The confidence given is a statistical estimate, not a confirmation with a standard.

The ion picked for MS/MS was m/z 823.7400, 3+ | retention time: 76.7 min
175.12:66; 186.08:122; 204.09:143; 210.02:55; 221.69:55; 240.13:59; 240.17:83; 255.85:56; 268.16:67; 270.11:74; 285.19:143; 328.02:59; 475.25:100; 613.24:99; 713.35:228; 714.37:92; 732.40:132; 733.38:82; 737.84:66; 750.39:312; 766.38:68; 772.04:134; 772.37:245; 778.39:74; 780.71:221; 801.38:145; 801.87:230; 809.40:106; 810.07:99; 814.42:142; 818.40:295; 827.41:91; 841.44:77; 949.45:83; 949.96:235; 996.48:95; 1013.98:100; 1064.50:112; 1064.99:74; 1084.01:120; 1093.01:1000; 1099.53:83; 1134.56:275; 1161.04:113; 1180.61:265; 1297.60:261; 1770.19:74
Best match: [Carbamyl]-LKGTEDEVEKYSESVKEAQEK
Match confidence: 90%
Chemical formula: C104H169N27O42
Calculated mass: 2468.1918 Da
Precursor error: +2.6 ppm
Bonds covered: 9 of 20
Protein match: Tropomyosin beta chain (TPM2, P07951)
Position in protein: 50-70
Stretches of unproven order: L1-K2, D6-E7, V8-E9, K10-Y11, S12-V15, K16-E17, A18-K21
Marked peaks:
ion	m/z
b2-NH3+	268.16
b2+	285.19
y4+	475.25
y12++	713.35
y6-H2O+	714.37
y6+	732.40
y7-NH3+	814.42
y14++	827.41
y16++	949.45
y17++	1013.98
y18++	1064.50
y19-H2O++	1084.01
y19++	1093.01
y10+	1134.56

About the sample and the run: The specimen is from Homo sapiens. Sample details: material: saphenous vein tissue; clinical group: normal saphenous vein; extract: 4 M guanidine hydrochloride extract. Digested with trypsin. Fragmentation by HCD.